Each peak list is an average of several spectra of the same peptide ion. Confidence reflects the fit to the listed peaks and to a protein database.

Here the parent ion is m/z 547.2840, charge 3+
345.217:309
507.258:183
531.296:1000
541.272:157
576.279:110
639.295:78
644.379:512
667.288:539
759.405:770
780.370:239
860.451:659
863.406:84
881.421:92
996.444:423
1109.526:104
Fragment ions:
345.217	y3 +IGR
531.296	y4 +W
644.379	y5 +I
759.405	y6 +D
860.451	y7 +T
507.258	b5
667.288	b6 +C[Carbamidomethyl]
780.370	b7 +L
881.421	b8 +T
996.444	b9 +D
1109.526	b10 +I
863.406	b8-H2O
639.295	b11-H2O(2+)
541.272	precursor-H2O(3+)
Proposed peptide: GLHAQC[Carbamidomethyl]LTDIWIGR, 99%
Mods: carbamidomethylation on C6
Theoretical neutral mass: 1638.8300 Da
Backbone bonds with an ion: 7 of 13
Residues whose order the peaks leave open: G1-Q5, I12-R14

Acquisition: Species of origin: Zea mays. Precursor fragmentation: CID.